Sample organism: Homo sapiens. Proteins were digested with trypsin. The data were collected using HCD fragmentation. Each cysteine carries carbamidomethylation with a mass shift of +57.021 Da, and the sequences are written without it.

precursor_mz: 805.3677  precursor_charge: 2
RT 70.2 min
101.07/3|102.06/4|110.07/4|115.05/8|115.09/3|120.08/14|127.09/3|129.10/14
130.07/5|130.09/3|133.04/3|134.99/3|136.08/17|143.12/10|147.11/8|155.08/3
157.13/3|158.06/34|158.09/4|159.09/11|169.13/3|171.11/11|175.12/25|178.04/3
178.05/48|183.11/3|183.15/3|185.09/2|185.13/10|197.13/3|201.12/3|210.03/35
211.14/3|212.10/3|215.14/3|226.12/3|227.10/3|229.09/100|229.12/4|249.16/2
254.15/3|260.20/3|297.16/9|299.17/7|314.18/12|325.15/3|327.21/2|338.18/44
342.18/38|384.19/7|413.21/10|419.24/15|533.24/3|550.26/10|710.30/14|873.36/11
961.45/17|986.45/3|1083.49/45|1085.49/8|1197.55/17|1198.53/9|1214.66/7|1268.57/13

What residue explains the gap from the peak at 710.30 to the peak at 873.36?
Delta = 163.06; match: tyrosine (Y) (residue mass 163.06).

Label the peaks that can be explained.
{"133.04": "C(cam) immonium", "136.08": "Y immonium", "157.13": "int. AL-CO", "158.06": "b1+", "158.09": "y1-NH3+", "175.12": "y1+", "183.15": "int. PL-CO", "185.13": "int. AL", "211.14": "int. PL", "212.10": "int. NP", "229.09": "b2+", "299.17": "int. LAN", "314.18": "a3+", "325.15": "b3-NH3+", "338.18": "y2+", "342.18": "b3+", "413.21": "b4+", "550.26": "y4+", "710.30": "y5+", "873.36": "y6+", "986.45": "y7+", "1083.49": "y8+", "1197.55": "y9+", "1268.57": "y10+"}

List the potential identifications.
[Carbamyl]-NALANPLYCPDYR - 90%

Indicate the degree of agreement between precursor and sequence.
Calculated m/z: 805.3750; error: -9.1 ppm.